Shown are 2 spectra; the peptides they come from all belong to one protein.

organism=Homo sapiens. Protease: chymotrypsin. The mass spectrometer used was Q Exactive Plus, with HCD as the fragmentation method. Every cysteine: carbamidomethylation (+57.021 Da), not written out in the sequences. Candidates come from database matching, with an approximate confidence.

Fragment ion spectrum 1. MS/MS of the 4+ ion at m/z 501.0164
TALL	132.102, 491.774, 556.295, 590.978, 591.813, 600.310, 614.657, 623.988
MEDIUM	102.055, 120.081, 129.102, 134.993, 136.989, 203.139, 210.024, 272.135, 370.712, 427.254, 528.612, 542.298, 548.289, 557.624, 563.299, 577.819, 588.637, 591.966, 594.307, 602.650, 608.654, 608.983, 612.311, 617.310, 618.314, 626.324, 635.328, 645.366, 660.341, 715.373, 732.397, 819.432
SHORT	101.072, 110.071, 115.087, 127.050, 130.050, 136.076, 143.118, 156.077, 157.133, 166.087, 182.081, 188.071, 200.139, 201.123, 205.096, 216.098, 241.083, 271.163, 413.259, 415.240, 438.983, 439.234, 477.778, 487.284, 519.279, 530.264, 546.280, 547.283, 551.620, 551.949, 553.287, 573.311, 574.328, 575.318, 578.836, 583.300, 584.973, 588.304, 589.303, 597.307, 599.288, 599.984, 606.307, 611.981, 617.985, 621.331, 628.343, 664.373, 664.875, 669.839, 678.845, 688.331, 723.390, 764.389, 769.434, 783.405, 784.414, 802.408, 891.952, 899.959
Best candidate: RDLRAQLEEASSARSQAL [99%]
Annotated peaks: {"101.072": "immonium Q", "102.055": "immonium E", "132.102": "y1", "203.139": "y2", "216.098": "internal SQ", "271.163": "b4^2", "272.135": "b2", "370.712": "b6^2", "427.254": "b7^2", "491.774": "b8^2", "528.612": "b14^3", "556.295": "b9^2", "557.624": "b15^3", "574.328": "y5", "583.300": "b10-NH3^2", "591.813": "b10^2", "600.310": "b16^3", "623.988": "b17^3", "626.324": "b11-H2O^2", "628.343": "y6-NH3", "635.328": "b11^2", "645.366": "y6", "669.839": "b12-H2O^2", "678.845": "b12^2", "715.373": "y7-NH3", "723.390": "b6-NH3", "732.397": "y7", "783.405": "b14-H2O^2", "802.408": "y8-NH3", "819.432": "y8", "899.959": "b16^2"}

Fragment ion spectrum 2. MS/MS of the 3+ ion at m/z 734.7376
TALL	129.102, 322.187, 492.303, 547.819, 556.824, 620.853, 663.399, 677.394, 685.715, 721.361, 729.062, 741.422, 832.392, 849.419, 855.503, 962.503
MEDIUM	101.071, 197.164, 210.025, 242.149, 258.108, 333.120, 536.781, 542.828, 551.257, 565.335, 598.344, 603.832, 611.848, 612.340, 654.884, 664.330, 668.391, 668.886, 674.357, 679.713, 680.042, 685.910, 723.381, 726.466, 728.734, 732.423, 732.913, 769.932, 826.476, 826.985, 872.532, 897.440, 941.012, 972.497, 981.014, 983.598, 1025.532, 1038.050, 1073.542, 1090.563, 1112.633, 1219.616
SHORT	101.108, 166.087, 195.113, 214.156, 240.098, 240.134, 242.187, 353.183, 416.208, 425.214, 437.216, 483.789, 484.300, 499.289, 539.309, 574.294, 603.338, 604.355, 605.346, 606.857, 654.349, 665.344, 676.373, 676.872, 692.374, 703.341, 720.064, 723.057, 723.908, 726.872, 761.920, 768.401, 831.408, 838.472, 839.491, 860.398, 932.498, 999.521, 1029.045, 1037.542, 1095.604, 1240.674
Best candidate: KIIRTNEKEQLQGLNDRF [99%]
Annotated peaks: {"101.071": "immonium Q", "101.108": "a1", "166.087": "y1", "214.156": "internal QL-CO", "240.098": "internal EQ-H2O", "242.149": "internal QL", "242.187": "b2", "258.108": "internal EQ", "322.187": "y2", "416.208": "y7-H2O^2", "425.214": "y7^2", "437.216": "y3", "483.789": "b8-NH3^2", "492.303": "b8^2", "499.289": "internal KEQL", "536.781": "y9-H2O^2", "547.819": "b9-H2O^2", "551.257": "y4", "556.824": "b9^2", "611.848": "b10-H2O^2", "612.340": "b10-NH3^2", "620.853": "b10^2", "665.344": "y11-H2O^2", "668.391": "b11-H2O^2", "668.886": "b11-NH3^2", "674.357": "y11^2", "677.394": "b11^2", "721.361": "y6", "726.466": "b6", "728.734": "precursor-H2O^3", "729.062": "precursor-NH3^3", "732.423": "b12-H2O^2", "732.913": "b12-NH3^2", "741.422": "b12^2", "769.932": "b13^2", "826.476": "b14^2", "826.985": "b14^2 isotope", "831.408": "y7-H2O", "832.392": "y7-NH3", "838.472": "b7-NH3", "849.419": "y7", "855.503": "b7", "932.498": "b16-NH3^2", "941.012": "b16^2", "962.503": "y8", "972.497": "y16-NH3^2", "981.014": "y16^2", "983.598": "b8", "1029.045": "y17-NH3^2", "1073.542": "y9-NH3", "1090.563": "y9", "1095.604": "b9-NH3", "1112.633": "b9"}

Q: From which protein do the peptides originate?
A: Alpha-internexin (INA, Q16352).

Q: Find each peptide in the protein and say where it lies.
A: KIIRTNEKEQLQGLNDRF (88-105), RDLRAQLEEASSARSQAL (148-165).

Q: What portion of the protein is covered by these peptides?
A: 7% of the sequence (36 out of 499 residues).